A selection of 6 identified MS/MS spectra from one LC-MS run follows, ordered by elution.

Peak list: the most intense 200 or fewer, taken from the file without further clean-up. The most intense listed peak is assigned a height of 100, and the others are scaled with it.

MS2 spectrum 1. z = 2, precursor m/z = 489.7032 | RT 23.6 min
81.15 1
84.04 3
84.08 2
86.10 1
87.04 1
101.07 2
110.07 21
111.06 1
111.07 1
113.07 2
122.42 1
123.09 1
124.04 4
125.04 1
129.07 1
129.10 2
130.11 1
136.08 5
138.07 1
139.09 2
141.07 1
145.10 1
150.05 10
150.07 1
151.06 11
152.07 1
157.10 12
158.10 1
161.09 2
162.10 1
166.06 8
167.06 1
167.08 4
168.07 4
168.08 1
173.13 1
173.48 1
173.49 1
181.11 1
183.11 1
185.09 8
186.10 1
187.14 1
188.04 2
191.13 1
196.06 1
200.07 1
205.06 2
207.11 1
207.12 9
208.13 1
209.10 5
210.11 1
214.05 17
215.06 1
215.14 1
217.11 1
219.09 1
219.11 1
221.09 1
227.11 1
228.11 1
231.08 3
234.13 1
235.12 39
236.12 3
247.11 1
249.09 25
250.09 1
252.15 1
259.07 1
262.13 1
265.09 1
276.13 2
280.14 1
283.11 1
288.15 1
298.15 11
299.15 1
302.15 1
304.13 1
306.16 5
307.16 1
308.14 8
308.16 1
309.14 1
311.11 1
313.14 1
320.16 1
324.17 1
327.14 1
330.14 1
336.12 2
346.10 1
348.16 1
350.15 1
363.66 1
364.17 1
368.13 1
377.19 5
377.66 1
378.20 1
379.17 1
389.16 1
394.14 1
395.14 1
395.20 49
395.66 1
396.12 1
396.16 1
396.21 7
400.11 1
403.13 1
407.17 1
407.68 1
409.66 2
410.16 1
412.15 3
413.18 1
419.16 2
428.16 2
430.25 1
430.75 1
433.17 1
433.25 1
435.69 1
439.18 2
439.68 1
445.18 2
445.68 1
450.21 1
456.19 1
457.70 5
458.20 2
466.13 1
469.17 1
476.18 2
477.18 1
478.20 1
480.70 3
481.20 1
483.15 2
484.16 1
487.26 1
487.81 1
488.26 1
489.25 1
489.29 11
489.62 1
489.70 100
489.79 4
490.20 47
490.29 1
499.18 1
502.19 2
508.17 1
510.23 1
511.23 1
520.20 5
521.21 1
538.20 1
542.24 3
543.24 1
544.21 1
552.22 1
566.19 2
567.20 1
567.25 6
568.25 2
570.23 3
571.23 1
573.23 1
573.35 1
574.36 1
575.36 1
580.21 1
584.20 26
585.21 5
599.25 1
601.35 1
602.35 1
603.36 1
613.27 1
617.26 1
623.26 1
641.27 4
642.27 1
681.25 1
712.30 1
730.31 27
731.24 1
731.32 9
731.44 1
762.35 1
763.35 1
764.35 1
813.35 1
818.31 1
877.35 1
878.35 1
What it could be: {"TM(ox)YGDPHAA": "99%"}
Annotation: 110.07 Imm-H; 111.07 Imm-H isotope; 136.08 Imm-Y; 161.09 y(2); 181.11 int. HA-CO; 185.09 b(2)-CH4SO; 186.10 b(2)-CH4SO isotope; 207.12 int. PH-CO; 208.13 int. PH-CO isotope; 209.10 int. HA; 210.11 int. HA isotope; 221.09 a(2); 231.08 b(2)-H2O; 235.12 int. PH; 236.12 int. PH isotope; 249.09 b(2); 250.09 b(2) isotope; 280.14 y(3)-H2O; 283.11 int. M(ox)Y-CO; 298.15 y(3); 299.15 y(3) isotope; 306.16 int. PHA; 307.16 int. PHA isotope; 311.11 int. M(ox)Y; 336.12 int. YGD; 348.16 b(3)-CH4SO; 350.15 int. DPH; 368.13 int. M(ox)YG; 377.19 y(4)-H2O; 378.20 y(4)-H2O isotope; 394.14 b(3)-H2O; 395.14 b(3)-H2O isotope; 395.20 y(4); 409.66 b(7)++; 410.16 b(7)++ isotope; 412.15 b(3); 433.17 int. YGDP; 439.18 y(8)++; 439.68 y(8)++ isotope; 445.18 b(8)++; 445.68 b(8)++ isotope; 457.70 precursor-CH4SO++; 458.20 precursor-CH4SO++ isotope; 469.17 b(4); 480.70 precursor-H2O++; 481.20 precursor-H2O++ isotope; 483.15 int. M(ox)YGD; 484.16 int. M(ox)YGD isotope; 489.70 precursor++; 490.20 precursor++ isotope; 510.23 y(5); 511.23 y(5) isotope; 520.20 b(5)-CH4SO; 521.21 b(5)-CH4SO isotope; 566.19 b(5)-H2O; 567.25 y(6); 568.25 y(6) isotope; 584.20 b(5); 585.21 b(5) isotope; 617.26 b(6)-CH4SO; 681.25 b(6); 712.30 y(7)-H2O; 730.31 y(7); 731.32 y(7) isotope; 813.35 y(8)-CH4SO; 818.31 b(7); 877.35 y(8); 878.35 y(8) isotope

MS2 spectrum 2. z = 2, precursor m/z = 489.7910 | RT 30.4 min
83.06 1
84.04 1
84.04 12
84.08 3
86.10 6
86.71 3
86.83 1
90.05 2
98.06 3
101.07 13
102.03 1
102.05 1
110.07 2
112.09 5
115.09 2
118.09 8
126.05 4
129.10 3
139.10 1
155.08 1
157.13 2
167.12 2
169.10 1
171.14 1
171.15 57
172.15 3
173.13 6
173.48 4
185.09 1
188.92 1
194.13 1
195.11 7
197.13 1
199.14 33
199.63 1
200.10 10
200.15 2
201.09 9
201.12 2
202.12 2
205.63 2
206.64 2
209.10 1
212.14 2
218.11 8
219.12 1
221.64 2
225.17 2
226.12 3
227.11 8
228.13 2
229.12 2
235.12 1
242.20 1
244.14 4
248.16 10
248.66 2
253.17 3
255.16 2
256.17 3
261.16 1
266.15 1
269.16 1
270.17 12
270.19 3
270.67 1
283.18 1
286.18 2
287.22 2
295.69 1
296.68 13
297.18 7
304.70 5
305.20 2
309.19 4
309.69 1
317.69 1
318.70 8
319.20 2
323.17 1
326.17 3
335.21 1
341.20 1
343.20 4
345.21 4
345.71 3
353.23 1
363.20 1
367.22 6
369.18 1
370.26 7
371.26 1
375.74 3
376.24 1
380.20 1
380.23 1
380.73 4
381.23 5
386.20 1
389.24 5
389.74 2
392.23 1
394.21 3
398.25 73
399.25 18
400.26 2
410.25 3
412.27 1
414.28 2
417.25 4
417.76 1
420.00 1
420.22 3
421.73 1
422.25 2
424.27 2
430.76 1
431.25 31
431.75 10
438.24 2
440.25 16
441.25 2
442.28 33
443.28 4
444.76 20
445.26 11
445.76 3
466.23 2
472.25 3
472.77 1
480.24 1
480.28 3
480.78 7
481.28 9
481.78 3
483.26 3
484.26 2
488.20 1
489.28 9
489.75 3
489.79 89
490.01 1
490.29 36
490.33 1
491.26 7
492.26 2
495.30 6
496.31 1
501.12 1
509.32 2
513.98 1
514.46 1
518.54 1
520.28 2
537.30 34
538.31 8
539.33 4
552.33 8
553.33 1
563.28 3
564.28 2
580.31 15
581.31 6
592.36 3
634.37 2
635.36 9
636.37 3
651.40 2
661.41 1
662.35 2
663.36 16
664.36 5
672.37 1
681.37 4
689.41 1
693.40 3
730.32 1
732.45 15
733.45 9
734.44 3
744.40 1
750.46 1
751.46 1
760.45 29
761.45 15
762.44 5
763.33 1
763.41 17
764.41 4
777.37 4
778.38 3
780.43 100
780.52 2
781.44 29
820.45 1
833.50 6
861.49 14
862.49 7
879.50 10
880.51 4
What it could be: {"VVSRPPPQV": "99%"}
Annotation: 84.04 Imm-Q-NH3; 101.07 Imm-Q; 112.09 Imm-R-NH3; 118.09 y(1); 167.12 int. PP-CO; 171.15 a(2); 172.15 a(2) isotope; 195.11 int. PP; 199.14 b(2); 200.15 b(2) isotope; 221.64 b(4)++; 226.12 int. PQ; 228.13 y(2)-H2O; 229.12 y(2)-NH3; 244.14 int. SR; 261.16 b(5)-H2O++; 270.17 b(5)++; 270.67 b(5)++ isotope; 286.18 b(3); 318.70 b(6)++; 319.20 b(6)++ isotope; 323.17 int. PPQ; 326.17 y(3)-NH3; 341.20 int. SRP; 343.20 y(3); 367.22 b(7)++; 414.28 a(4); 420.22 int. PPPQ; 422.25 b(8)-H2O++; 424.27 b(4)-H2O; 431.25 b(8)++; 431.75 b(8)++ isotope; 440.25 y(4); 441.25 y(4) isotope; 442.28 b(4); 443.28 b(4) isotope; 480.78 precursor-H2O++; 481.28 precursor-NH3++; 481.78 precursor-NH3++ isotope; 489.79 precursor++; 490.29 precursor++ isotope; 520.28 y(5)-NH3; 537.30 y(5); 538.31 y(5) isotope; 539.33 b(5); 693.40 y(6); 763.41 y(7)-NH3; 764.41 y(7)-NH3 isotope; 780.43 y(7); 781.44 y(7) isotope; 833.50 a(8); 861.49 b(8); 862.49 b(8) isotope; 879.50 y(8); 880.51 y(8) isotope
Likely interfering peptide: RLQPPPAQA (2+), giving 90.05 y(1); 218.11 y(2); 270.19 b(2); 386.20 y(4); 398.25 b(3); 483.26 y(5); 495.30 b(4); 580.31 y(6); 592.36 b(5); 689.41 b(6); 760.45 b(7)

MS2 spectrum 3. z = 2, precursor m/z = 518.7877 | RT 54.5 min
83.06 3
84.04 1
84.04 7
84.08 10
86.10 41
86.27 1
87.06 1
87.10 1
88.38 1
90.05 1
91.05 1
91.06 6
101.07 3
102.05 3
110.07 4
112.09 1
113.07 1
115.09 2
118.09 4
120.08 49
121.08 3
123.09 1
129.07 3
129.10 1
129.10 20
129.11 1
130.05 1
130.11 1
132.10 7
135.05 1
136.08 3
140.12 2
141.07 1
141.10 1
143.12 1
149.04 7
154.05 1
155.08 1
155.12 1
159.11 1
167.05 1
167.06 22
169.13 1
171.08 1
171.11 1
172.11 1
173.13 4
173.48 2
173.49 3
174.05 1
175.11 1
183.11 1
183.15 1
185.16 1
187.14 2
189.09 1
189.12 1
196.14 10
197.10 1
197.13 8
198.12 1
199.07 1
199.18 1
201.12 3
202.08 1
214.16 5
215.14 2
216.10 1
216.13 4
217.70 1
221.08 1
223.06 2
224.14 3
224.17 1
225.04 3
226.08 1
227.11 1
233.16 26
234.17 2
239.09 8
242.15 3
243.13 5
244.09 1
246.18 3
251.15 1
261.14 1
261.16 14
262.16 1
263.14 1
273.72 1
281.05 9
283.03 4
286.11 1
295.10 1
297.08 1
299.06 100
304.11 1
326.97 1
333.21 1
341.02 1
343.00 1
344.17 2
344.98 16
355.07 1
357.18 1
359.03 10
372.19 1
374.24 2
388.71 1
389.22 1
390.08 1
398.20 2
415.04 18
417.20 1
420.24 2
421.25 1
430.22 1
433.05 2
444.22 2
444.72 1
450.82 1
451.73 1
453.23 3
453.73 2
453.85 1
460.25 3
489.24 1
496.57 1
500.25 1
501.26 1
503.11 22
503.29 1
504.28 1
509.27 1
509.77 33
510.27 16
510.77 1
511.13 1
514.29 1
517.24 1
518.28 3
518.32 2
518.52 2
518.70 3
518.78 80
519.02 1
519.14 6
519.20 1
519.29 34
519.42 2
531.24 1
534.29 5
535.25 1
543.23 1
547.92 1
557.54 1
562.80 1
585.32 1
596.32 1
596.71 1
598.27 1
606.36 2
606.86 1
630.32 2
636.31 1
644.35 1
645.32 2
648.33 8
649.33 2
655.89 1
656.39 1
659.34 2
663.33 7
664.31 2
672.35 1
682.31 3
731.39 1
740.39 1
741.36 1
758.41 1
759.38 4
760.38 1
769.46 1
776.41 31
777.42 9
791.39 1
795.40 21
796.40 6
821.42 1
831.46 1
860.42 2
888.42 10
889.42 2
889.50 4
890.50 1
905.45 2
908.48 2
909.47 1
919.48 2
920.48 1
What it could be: {"FLLENSSKV": "99%"}
Annotation: 84.04 Imm-E-H2O; 84.08 Imm-K-NH3; 86.10 Imm-L/I; 87.06 Imm-N; 87.10 Imm-L/I isotope; 102.05 Imm-E; 118.09 y(1); 120.08 Imm-F; 121.08 Imm-F isotope; 233.16 a(2); 234.17 a(2) isotope; 246.18 y(2); 261.16 b(2); 262.16 b(2) isotope; 333.21 y(3); 357.18 int. LEN; 374.24 b(3); 388.71 y(7)++; 420.24 y(4); 421.25 y(4) isotope; 451.73 b(8)-NH3++; 460.25 b(8)++; 503.29 b(4); 518.78 precursor++; 534.29 y(5); 645.32 y(6)-H2O; 663.33 y(6); 758.41 y(7)-H2O; 776.41 y(7); 777.42 y(7) isotope; 791.39 b(7); 889.50 y(8); 890.50 y(8) isotope; 919.48 b(8); 920.48 b(8) isotope
Likely interfering peptide: QLFGRSSEL (2+), giving 132.10 y(1); 242.15 b(2); 261.14 y(2); 389.22 b(3); 648.33 y(6); 795.40 y(7); 905.45 b(8); 908.48 y(8)

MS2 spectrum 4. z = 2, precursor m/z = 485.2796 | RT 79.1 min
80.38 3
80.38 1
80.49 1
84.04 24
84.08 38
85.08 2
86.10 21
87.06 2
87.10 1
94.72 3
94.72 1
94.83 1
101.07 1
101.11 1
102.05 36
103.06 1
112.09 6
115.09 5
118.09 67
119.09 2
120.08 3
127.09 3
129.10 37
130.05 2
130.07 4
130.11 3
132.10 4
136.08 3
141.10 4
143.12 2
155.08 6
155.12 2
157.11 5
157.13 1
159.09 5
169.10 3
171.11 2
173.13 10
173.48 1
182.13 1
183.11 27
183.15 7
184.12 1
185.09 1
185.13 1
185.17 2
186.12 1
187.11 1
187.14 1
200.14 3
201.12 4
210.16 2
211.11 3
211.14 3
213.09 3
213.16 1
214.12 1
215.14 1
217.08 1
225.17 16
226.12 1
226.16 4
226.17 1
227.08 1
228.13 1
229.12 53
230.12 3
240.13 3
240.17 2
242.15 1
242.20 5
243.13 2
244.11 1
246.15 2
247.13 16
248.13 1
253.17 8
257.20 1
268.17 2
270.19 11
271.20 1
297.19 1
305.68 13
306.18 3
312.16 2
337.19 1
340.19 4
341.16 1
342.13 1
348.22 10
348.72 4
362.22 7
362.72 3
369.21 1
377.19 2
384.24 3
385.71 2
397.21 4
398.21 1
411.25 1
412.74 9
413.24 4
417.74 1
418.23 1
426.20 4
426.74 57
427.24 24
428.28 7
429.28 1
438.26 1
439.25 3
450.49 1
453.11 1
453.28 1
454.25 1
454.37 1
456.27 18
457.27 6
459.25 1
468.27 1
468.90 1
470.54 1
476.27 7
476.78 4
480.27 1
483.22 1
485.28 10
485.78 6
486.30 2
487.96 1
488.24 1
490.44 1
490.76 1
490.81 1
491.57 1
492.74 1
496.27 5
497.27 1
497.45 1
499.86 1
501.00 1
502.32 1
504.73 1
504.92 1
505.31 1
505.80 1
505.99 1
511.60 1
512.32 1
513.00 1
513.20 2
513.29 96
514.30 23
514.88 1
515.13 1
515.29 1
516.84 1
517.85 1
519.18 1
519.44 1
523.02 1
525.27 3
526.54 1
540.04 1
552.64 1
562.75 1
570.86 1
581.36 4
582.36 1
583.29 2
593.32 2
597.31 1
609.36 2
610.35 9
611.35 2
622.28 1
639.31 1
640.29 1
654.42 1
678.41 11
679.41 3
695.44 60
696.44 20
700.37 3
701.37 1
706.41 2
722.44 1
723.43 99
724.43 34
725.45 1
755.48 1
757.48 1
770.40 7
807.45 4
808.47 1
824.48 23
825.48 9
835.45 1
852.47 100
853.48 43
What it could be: {"RLWGPLEV": "99%"}
Annotation: 84.04 Imm-E-H2O; 86.10 Imm-L/I; 87.10 Imm-L/I isotope; 102.05 Imm-E; 103.06 Imm-E isotope; 112.09 Imm-R-NH3; 118.09 y(1); 119.09 y(1) isotope; 127.09 int. GP-CO; 155.08 int. GP; 159.09 Imm-W; 183.15 int. PL-CO; 211.14 int. PL; 215.14 int. LE-CO; 229.12 y(2)-H2O; 230.12 y(2)-H2O isotope; 242.20 a(2); 243.13 int. LE; 244.11 int. WG; 247.13 y(2); 248.13 y(2) isotope; 253.17 b(2)-NH3; 268.17 int. GPL; 270.19 b(2); 271.20 b(2) isotope; 305.68 b(5)++; 306.18 b(5)++ isotope; 340.19 int. PLE; 341.16 int. WGP; 362.22 b(6)++; 362.72 b(6)++ isotope; 397.21 int. GPLE; 417.74 b(7)-H2O++; 418.23 b(7)-H2O++ isotope; 426.74 b(7)++; 427.24 b(7)++ isotope; 428.28 a(3); 429.28 a(3) isotope; 438.26 b(3)-H2O; 439.25 b(3)-NH3; 454.25 int. LWGP; 456.27 b(3); 476.27 precursor-H2O++; 476.78 precursor-H2O++ isotope; 485.28 precursor++; 485.78 precursor++ isotope; 496.27 b(4)-NH3; 497.27 b(4)-NH3 isotope; 513.29 b(4); 514.30 b(4) isotope; 593.32 b(5)-NH3; 610.35 b(5); 611.35 b(5) isotope; 695.44 a(6); 696.44 a(6) isotope; 700.37 y(6); 701.37 y(6) isotope; 706.41 b(6)-NH3; 723.43 b(6); 724.43 b(6) isotope; 824.48 a(7); 825.48 a(7) isotope; 835.45 b(7)-NH3; 852.47 b(7); 853.48 b(7) isotope

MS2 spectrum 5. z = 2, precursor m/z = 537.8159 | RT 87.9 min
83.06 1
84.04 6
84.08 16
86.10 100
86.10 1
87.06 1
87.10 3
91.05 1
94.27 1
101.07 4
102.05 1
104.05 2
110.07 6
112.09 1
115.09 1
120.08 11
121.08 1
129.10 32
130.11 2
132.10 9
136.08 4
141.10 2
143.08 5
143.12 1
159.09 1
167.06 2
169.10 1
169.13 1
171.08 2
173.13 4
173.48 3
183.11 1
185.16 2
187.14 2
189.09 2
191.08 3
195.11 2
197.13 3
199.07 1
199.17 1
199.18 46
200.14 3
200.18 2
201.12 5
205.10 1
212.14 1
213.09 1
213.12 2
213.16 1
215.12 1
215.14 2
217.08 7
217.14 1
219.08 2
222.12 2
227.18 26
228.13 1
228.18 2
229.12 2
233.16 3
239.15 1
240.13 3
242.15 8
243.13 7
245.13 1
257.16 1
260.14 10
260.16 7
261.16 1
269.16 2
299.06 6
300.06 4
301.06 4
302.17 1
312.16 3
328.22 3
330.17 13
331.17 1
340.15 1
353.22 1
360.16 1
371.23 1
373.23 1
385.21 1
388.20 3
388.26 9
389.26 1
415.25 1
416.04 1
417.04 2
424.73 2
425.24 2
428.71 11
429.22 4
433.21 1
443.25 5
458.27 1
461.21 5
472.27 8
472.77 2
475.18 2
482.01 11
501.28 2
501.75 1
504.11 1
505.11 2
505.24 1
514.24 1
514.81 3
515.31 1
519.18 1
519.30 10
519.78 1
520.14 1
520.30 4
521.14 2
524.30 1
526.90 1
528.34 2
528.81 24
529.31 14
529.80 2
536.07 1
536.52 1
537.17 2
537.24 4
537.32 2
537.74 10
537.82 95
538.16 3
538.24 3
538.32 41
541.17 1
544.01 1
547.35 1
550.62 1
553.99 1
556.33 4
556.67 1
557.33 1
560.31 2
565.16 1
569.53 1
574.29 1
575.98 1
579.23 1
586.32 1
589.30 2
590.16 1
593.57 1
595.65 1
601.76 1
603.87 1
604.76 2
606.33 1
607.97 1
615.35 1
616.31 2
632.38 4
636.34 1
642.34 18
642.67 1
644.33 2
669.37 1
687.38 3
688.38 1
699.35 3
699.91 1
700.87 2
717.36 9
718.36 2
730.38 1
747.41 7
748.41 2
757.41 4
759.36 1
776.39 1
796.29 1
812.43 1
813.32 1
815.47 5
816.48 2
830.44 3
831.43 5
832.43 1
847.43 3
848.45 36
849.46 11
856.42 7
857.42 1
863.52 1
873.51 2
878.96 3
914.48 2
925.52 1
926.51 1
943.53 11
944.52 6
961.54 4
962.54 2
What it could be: {"LLTDIMKQL": "99%"}
Annotation: 84.04 Imm-Q-NH3; 84.08 Imm-K-NH3; 86.10 Imm-L/I; 87.10 Imm-L/I isotope; 101.07 Imm-Q; 104.05 Imm-M; 132.10 y(1); 187.14 int. LT-CO; 189.09 int. TD-CO; 197.13 int. LT-H2O; 199.07 int. TD-H2O; 199.18 a(2); 200.18 a(2) isotope; 201.12 int. DI-CO; 215.14 int. LT; 217.08 int. TD; 217.14 int. IM-CO; 227.18 b(2); 228.18 b(2) isotope; 229.12 int. DI; 242.15 y(2)-H2O; 243.13 y(2)-NH3; 245.13 int. IM; 257.16 int. KQ; 260.14 int. MK; 260.16 y(2); 261.16 y(2) isotope; 312.16 int. LTD-H2O; 328.22 b(3); 330.17 int. LTD; 331.17 int. LTD isotope; 360.16 int. DIM; 371.23 y(3)-NH3; 373.23 int. IMK; 388.20 int. MKQ; 388.26 y(3); 389.26 y(3) isotope; 415.25 a(4); 424.73 y(7)++; 425.24 b(4)-H2O; 443.25 b(4); 461.21 int. TDIM; 472.27 b(8)++; 472.77 b(8)++ isotope; 501.28 y(4)-H2O; 519.30 y(4); 520.30 y(4) isotope; 528.34 a(5); 528.81 precursor-H2O++; 529.31 precursor-H2O++ isotope; 537.82 precursor++; 538.32 precursor++ isotope; 556.33 b(5); 615.35 y(5)-NH3; 632.38 y(5); 669.37 b(6)-H2O; 687.38 b(6); 688.38 b(6) isotope; 730.38 y(6)-NH3; 747.41 y(6); 748.41 y(6) isotope; 815.47 b(7); 816.48 b(7) isotope; 830.44 y(7)-H2O; 831.43 y(7)-NH3; 832.43 y(7)-NH3 isotope; 848.45 y(7); 849.46 y(7) isotope; 925.52 b(8)-H2O; 926.51 b(8)-NH3; 943.53 b(8); 944.52 b(8) isotope; 961.54 y(8); 962.54 y(8) isotope

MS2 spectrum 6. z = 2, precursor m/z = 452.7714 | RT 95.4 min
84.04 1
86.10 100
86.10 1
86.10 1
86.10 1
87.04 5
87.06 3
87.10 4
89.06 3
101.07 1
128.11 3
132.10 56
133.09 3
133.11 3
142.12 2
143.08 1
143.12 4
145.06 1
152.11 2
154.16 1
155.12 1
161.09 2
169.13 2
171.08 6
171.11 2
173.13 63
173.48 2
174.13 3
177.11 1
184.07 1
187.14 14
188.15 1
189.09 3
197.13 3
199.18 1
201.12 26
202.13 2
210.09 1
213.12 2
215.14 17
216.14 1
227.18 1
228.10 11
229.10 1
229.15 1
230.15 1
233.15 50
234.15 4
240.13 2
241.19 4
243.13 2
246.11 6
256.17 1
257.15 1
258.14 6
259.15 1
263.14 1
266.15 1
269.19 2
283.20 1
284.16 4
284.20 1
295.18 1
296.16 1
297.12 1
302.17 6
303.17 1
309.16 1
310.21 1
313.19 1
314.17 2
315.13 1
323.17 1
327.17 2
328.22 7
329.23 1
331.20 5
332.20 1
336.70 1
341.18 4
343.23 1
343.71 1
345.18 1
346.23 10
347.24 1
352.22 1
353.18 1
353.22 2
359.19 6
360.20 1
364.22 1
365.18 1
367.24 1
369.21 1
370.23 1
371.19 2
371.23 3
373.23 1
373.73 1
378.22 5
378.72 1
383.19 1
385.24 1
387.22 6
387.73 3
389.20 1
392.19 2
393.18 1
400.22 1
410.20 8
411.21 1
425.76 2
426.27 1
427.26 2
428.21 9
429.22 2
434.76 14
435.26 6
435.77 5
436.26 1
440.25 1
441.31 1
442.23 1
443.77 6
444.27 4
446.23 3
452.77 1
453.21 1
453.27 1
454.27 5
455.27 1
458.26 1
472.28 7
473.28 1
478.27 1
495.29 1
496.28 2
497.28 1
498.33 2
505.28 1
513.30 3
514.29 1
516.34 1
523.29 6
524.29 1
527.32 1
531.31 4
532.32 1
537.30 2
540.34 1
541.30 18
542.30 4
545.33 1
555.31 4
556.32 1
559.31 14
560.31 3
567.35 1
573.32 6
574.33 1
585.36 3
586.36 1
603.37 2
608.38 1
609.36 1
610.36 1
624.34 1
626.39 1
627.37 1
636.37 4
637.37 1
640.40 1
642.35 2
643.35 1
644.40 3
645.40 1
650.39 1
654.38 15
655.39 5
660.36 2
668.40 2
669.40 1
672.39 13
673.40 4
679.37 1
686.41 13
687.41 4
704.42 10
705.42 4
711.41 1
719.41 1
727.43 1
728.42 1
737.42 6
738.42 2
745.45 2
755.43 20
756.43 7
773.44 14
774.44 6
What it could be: {"SLTSGLLTI": "99%"}
Annotation: 86.10 Imm-L/I; 132.10 y(1); 133.11 y(1) isotope; 143.12 int. GL-CO; 145.06 int. SG; 161.09 int. TS-CO; 171.08 int. TS-H2O; 171.11 int. GL; 173.13 a(2); 174.13 a(2) isotope; 189.09 int. TS; 199.18 int. LL-CO; 201.12 b(2); 202.13 b(2) isotope; 215.14 y(2)-H2O; 216.14 y(2)-H2O isotope; 227.18 int. LL; 228.10 int. TSG-H2O; 229.10 int. TSG-H2O isotope; 233.15 y(2); 234.15 y(2) isotope; 240.13 int. SGL-H2O; 246.11 int. TSG; 258.14 int. SGL; 259.15 int. SGL isotope; 284.16 b(3)-H2O; 284.20 int. GLL; 302.17 b(3); 303.17 b(3) isotope; 328.22 y(3)-H2O; 329.23 y(3)-H2O isotope; 346.23 y(3); 347.24 y(3) isotope; 359.19 int. LTSG; 360.20 int. LTSG isotope; 371.19 b(4)-H2O; 371.23 int. SGLL; 385.24 int. GLLT; 389.20 b(4); 428.21 b(5)-H2O; 429.22 b(5)-H2O isotope; 441.31 y(4)-H2O; 443.77 precursor-H2O++; 444.27 precursor-H2O++ isotope; 446.23 b(5); 452.77 precursor++; 453.27 precursor++ isotope; 498.33 y(5)-H2O; 516.34 y(5); 531.31 a(6); 532.32 a(6) isotope; 541.30 b(6)-H2O; 542.30 b(6)-H2O isotope; 559.31 b(6); 560.31 b(6) isotope; 585.36 y(6)-H2O; 586.36 y(6)-H2O isotope; 603.37 y(6); 644.40 a(7); 645.40 a(7) isotope; 654.38 b(7)-H2O; 655.39 b(7)-H2O isotope; 672.39 b(7); 673.40 b(7) isotope; 686.41 y(7)-H2O; 687.41 y(7)-H2O isotope; 704.42 y(7); 705.42 y(7) isotope; 745.45 a(8); 755.43 b(8)-H2O; 756.43 b(8)-H2O isotope; 773.44 b(8); 774.44 b(8) isotope

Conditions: The sample originates from Homo sapiens. Experimental condition: run type: fraction series; strain: SK-N-MC expressing HLA-A*02:01; material: cells; health: Ewing sarcoma; treatment: interferon gamma; dose: 100 IU/mL; time: 24 h; extract: HLA class I peptides (bb7.2 immunoprecipitation); fraction: 10. Was there a digestion step? No, the peptides were measured without protease treatment. For these measurements the instrument was Orbitrap Fusion and fragmentation was done by HCD.